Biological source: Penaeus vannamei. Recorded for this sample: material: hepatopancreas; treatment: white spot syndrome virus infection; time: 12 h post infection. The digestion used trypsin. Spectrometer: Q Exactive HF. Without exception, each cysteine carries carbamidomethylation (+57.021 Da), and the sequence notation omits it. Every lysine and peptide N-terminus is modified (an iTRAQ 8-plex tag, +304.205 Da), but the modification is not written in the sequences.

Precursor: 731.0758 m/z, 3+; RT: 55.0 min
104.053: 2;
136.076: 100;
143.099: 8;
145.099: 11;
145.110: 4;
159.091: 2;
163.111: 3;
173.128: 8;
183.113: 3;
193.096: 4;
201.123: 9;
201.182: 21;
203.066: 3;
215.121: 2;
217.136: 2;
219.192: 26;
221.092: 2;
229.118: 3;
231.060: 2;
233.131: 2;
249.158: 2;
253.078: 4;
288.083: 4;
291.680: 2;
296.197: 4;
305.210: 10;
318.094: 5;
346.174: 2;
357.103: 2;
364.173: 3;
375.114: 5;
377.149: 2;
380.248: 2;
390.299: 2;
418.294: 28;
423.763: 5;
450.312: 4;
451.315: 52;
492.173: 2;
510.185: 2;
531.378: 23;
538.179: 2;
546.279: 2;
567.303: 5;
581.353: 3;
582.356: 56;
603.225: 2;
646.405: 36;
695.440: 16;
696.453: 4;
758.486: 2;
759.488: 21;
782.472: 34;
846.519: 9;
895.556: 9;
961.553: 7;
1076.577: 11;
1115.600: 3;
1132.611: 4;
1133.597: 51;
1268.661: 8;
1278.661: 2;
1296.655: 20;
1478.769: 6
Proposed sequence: LIDISDDGYLSLMK (almost certain)
Formula: C84[13C]14H163N21[15N]2O30S | Monoisotopic mass: 2190.2067 Da | Mass error: -0.5 ppm | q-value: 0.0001 | Source protein: Eukaryotic translation initiation factor 5A (C7M84_016357, M9WSX9) | Taxon: Penaeus vannamei | Residues the ladder does not order: none
Fragment assignments:
- 104.05: imm(M)
- 136.08: imm(Y)
- 173.13: internal IS-CO
- 183.11: internal IS-H2O
- 193.10: internal GY-CO
- 201.12: internal IS
- 203.07: internal SD
- 221.09: internal GY
- 229.12: internal ID
- 231.06: internal DD
- 288.08: internal DDG
- 291.68: y2++
- 305.21: cleaved tag
- 318.09: internal SDD
- 375.11: internal SDDG
- 390.30: a1
- 418.29: b1
- 451.32: y1
- 531.38: b2
- 582.36: y2
- 646.41: b3
- 695.44: y3
- 759.49: b4
- 782.47: y4
- 846.52: b5
- 895.56: y5
- 961.55: b6
- 1076.58: b7
- 1133.60: b8
- 1268.66: a9
- 1296.66: b9
- 1478.77: b11-H2O